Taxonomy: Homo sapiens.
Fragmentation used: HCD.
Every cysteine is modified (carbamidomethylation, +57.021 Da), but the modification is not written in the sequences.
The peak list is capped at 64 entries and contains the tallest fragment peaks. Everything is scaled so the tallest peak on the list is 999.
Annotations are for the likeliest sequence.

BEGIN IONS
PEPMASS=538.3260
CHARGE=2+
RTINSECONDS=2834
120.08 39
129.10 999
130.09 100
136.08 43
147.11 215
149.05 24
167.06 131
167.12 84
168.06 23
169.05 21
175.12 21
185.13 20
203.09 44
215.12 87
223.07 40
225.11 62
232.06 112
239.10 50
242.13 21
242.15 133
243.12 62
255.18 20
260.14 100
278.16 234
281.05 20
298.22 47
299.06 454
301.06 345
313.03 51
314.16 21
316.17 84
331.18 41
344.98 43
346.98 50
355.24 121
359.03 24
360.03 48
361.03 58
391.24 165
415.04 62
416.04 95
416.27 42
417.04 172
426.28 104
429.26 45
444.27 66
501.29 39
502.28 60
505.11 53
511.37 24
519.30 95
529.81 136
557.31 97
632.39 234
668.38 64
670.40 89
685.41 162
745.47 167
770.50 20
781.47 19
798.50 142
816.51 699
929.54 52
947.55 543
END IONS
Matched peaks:
129.10	y(1)-H2O
130.09	y(1)-NH3
147.11	y(1)
185.13	int. AI
203.09	int. MA
242.13	b(2)-H2O
242.15	int. LQ
243.12	b(2)-NH3
260.14	b(2)
278.16	y(2)
298.22	int. AIL
314.16	b(3)-NH3
316.17	int. MAI
331.18	b(3)
355.24	int. ILQ
391.24	y(3)
416.27	a(4)
426.28	int. AILQ
429.26	int. MAIL
444.27	b(4)
501.29	y(4)-H2O
502.28	y(4)-NH3
519.30	y(4)
529.81	p-NH3²⁺
632.39	y(5)
668.38	b(6)-NH3
685.41	b(6)
745.47	y(6)
770.50	a(7)
781.47	b(7)-NH3
798.50	b(7)
816.51	y(7)
929.54	b(8)
947.55	y(8)
Top candidate: KMAILQIMK
Confidence: firm, 99%
Mods: none
Molecular formula: C48H90N12O11S2
Calculated monoisotopic mass: 1074.6293 Da
Mass error: +7.5 ppm
Intensity explained: 68%
Bond coverage: 8 of 8
From protein: Transcription intermediary factor 1-beta (TRIM28, Q13263)
Species: Homo sapiens